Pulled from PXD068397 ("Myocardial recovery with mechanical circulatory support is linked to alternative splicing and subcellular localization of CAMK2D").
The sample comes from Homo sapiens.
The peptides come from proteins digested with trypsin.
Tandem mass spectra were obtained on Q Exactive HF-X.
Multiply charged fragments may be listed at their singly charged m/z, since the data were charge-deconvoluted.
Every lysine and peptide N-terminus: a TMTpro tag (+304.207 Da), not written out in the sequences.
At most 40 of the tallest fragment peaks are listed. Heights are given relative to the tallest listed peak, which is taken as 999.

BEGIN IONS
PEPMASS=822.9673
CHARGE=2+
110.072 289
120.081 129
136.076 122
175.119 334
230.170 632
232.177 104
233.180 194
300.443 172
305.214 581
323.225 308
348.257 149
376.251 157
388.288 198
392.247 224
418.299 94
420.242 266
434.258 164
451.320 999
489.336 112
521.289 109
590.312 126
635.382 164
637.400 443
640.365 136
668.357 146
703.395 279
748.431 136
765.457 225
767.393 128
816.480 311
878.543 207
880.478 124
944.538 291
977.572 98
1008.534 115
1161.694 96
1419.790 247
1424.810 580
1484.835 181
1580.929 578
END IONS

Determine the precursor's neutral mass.
1643.920 Da, from (m/z − 1.00728) × 2.

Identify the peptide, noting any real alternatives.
{"DM[Oxidation]SIIQWK": 0.99}

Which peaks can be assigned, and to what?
[(305.21, "cleaved tag"), (392.25, "a1"), (420.24, "b1"), (451.32, "y1"), (590.31, "b3-CH4SO"), (637.40, "y2"), (703.40, "b4-CH4SO"), (748.43, "y3-NH3"), (765.46, "y3"), (767.39, "b4"), (816.48, "b5-CH4SO"), (878.54, "y4"), (880.48, "b5"), (944.54, "b6-CH4SO"), (1008.53, "b6"), (1161.69, "y7-CH4SO")]

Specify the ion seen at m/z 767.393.
Peak at m/z 767.393, assigned b4: the first 4 residues (DMSI), charge 1+.

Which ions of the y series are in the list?
y1, y2, y3 and y4.